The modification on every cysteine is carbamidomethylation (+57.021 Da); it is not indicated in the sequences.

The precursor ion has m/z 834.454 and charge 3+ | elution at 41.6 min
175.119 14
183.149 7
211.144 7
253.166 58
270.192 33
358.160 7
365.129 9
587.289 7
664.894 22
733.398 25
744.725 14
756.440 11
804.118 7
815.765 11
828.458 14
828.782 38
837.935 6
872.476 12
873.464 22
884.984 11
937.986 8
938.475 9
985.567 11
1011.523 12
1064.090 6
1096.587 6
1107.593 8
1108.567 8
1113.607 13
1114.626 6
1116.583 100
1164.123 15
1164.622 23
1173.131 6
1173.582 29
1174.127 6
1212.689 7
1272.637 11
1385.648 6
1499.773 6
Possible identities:
#1 LRPLFEACGEVVQIRPIFSNR (prob. 0.99)
Elemental formula: C112H181N33O30S
Intensity explained: 86%
Bonds covered: 10 of 20
Observed mass: 2500.340 Da
Residues the ladder does not order: L1-R2, P3-L4, C8-E10, V12-Q13, I14-R15, P16-N20
Peak assignments: 175.119 [y1], 183.149 [PL-CO internal], 211.144 [PL internal], 253.166 [b2-NH3], 270.192 [b2], 587.289 [b10++], 664.894 [y11++], 733.398 [y6], 744.725 [y19+++], 756.440 [b6], 828.458 [parent-H2O+++], 828.782 [parent-NH3+++], 837.935 [y14++], 872.476 [y7-NH3], 873.464 [y15++], 884.984 [b15++], 937.986 [y16++], 985.567 [y8-NH3], 1011.523 [y17++], 1107.593 [y19-H2O++], 1113.607 [y9-NH3], 1116.583 [y19++], 1164.123 [b20++], 1164.622 [b20++ isotope], 1173.582 [b10], 1212.689 [y10-NH3], 1272.637 [b11], 1499.773 [b13]

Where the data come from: Derived from Homo sapiens. Conditions of this sample: run type: fraction series; strain: Hep3B; material: cells; health: hepatocellular carcinoma; method: Q Exactive, data-dependent LC-MS/MS; fraction: fraction 20. Fragmentation mode: HCD.